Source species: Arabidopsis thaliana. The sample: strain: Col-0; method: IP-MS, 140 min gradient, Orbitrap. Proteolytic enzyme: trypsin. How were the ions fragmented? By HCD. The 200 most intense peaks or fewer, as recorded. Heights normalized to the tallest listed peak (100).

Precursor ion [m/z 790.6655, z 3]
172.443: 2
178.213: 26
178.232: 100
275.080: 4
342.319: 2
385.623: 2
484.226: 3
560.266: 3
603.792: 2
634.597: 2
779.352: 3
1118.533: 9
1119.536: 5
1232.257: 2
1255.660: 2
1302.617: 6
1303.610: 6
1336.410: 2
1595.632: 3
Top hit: NC[+57.0215]STSQQDM[+15.9949]PSPIESAHHGDR 0.90
Explained intensity: 20%; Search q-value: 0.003; Precursor neutral mass: 2368.975 Da; Residues whose order the peaks leave open: N1-C2, S3-M9, P10-S11, P12-E14, S15-H17, H18-R21
Ion assignments:
484.226 y4
779.352 y7
1118.533 y10
1302.617 y12
275.080 b2
1119.536 y10 isotope
1303.610 y12 isotope